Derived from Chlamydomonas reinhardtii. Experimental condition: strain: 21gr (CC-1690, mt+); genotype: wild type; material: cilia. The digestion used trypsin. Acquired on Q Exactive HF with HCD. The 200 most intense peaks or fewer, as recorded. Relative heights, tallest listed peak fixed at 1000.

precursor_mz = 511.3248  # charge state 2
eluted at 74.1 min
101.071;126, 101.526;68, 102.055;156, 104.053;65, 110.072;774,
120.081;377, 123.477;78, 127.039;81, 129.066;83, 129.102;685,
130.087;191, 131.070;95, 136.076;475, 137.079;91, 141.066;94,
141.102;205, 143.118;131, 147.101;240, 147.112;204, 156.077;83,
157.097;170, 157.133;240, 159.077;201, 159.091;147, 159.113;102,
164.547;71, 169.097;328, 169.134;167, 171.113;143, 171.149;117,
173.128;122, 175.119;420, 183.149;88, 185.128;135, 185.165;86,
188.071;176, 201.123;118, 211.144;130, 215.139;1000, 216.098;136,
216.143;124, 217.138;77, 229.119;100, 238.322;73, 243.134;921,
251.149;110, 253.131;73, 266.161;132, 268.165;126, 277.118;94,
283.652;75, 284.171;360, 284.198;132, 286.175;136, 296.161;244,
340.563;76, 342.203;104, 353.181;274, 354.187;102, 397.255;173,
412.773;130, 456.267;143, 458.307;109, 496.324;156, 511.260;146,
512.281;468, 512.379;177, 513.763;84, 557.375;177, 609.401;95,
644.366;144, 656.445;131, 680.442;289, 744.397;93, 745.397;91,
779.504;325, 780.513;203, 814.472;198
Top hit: LEVALVLHK
Confidence: 99%
Chemical formula: C48H84N12O12; Calculated mass: 1020.6332 Da; Precursor error: +1.8 ppm; Matched intensity: 40%; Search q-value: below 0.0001; Organism: Chlamydomonas reinhardtii; Neutral mass: 1020.635 Da; Residues the ladder does not order: L1-E2
Annotation: {"102.055": "immonium E", "110.072": "immonium H", "129.102": "y1-H2O", "130.087": "y1-NH3", "147.112": "y1", "215.139": "a2", "216.143": "a2 13C", "243.134": "b2", "266.161": "y2-H2O", "284.171": "y2", "284.198": "int(VAL)", "342.203": "b3", "397.255": "y3", "496.324": "y4", "609.401": "y5", "680.442": "y6", "779.504": "y7", "780.513": "y7 13C"}